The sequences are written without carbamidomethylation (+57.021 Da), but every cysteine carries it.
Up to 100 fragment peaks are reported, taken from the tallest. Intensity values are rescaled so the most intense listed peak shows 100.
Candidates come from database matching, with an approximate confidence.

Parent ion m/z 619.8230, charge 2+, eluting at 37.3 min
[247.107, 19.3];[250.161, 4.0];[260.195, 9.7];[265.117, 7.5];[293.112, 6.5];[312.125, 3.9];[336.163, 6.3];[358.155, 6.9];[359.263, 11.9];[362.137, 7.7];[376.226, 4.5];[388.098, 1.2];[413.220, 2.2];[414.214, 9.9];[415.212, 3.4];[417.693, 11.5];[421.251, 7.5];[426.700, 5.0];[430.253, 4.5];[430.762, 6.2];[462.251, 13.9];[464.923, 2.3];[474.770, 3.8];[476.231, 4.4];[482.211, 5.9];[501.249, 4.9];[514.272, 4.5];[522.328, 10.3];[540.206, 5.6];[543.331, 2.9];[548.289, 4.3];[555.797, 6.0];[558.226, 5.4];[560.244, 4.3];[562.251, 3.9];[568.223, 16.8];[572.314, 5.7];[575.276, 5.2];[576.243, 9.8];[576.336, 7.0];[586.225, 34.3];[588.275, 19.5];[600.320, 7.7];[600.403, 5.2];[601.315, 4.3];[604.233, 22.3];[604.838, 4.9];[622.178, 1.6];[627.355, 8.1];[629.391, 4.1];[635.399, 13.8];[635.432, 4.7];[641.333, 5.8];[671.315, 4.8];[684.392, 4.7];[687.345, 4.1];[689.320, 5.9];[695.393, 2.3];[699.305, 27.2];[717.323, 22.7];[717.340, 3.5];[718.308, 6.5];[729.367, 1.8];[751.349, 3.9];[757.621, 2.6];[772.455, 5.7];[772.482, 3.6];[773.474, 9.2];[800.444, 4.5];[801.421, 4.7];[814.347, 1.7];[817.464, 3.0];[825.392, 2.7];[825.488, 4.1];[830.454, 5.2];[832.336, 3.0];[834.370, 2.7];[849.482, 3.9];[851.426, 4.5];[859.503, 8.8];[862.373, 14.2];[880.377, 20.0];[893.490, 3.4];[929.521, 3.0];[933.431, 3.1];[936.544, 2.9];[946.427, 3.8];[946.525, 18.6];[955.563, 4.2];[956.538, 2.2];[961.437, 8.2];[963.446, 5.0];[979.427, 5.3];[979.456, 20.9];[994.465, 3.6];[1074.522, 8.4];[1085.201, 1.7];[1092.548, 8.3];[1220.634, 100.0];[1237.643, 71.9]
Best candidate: EYSSHIYVLK (prob. 99%)
Mass error: -2.3 ppm | Explained intensity: 35% | Observed mass: 1237.631 Da | Residues whose order the peaks leave open: E1-Y2
Annotated peaks: 260.195 is y2 +LK, 359.263 is y3 +V, 522.328 is y4 +Y, 772.482 is y6 +HI, 859.503 is y7 +S, 430.253 is y7++, 946.525 is y8 +S, 293.112 is b2 +EY, 604.233 is b5 +SSH, 717.323 is b6 +I, 880.377 is b7 +Y, 979.456 is b8 +V, 1092.548 is b9 +L, 421.251 is y7-H2O++, 929.521 is y8-NH3, 362.137 is b3-H2O, 586.225 is b5-H2O, 699.305 is b6-H2O, 862.373 is b7-H2O, 961.437 is b8-H2O, 1074.522 is b9-H2O, 265.117 is a2, 689.320 is a6, 414.214 is internal HIY

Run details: Species: Flavobacterium johnsoniae. Conditions of this sample: medium: CYE medium. The protease here was trypsin. Source instrument: timsTOF Pro.